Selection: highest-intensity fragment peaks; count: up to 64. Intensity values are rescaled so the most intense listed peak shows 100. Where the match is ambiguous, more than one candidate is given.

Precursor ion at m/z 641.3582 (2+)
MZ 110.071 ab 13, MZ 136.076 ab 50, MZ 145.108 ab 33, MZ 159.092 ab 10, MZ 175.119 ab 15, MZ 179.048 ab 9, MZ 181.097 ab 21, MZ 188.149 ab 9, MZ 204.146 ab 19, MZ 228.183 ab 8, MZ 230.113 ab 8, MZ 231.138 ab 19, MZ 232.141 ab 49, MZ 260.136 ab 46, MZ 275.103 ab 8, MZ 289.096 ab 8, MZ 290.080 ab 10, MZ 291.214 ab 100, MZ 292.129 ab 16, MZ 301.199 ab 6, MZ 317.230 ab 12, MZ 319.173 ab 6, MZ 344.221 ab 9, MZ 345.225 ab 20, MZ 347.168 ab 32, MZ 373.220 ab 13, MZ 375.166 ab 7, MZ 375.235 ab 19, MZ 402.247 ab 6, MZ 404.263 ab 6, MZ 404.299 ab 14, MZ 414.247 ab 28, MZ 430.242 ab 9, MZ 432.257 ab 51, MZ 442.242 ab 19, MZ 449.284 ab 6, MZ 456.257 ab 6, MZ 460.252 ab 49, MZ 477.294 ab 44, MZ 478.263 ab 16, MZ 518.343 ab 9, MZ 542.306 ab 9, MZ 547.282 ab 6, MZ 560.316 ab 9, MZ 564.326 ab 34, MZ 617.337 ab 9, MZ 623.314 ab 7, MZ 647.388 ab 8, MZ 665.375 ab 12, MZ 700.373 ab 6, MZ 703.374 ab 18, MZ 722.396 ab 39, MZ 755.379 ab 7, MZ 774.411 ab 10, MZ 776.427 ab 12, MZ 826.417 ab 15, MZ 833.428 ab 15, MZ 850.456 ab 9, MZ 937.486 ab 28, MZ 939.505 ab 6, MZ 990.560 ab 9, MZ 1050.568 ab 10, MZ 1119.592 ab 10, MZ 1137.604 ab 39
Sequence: [iTRAQ4plex]-SLSQGTSWK[iTRAQ4plex]
Assignment confidence: 0.99
PTMs: an iTRAQ 4-plex tag on the N-terminus and an iTRAQ 4-plex tag on K9 | Elemental formula: C51[13C]6H92N14[15N]2O17 | Mass error: +3.9 ppm | Matched intensity: 48% | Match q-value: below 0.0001 | Source protein: Sperm-associated antigen 17 (Spag17, Q5S003) | Location: 1894-1902 | Precursor neutral mass: 1280.702 Da | Order taken from the database: none
Labelled peaks:
mz,ion
145.108,cleaved tag
159.092,W immonium
204.146,a(1)+
232.141,b(1)+
291.214,y(1)+
317.230,a(2)+
345.225,b(2)+
375.166,int. TSW
404.263,a(3)+
414.247,b(3)-H2O+
432.257,b(3)+
477.294,y(2)+
542.306,b(4)-H2O+
560.316,b(4)+
564.326,y(3)+
617.337,b(5)+
665.375,y(4)+
700.373,b(6)-H2O+
722.396,y(5)+
833.428,y(6)-NH3+
850.456,y(6)+
937.486,y(7)+
1050.568,y(8)+

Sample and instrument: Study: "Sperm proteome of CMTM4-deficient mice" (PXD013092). The sample material stems from Mus musculus. Sample details: material: sperm; itraq mix: Cmtm4 knockout and wild type. Proteins were proteolysed with trypsin. Measurements were performed with Q Exactive as the instrument.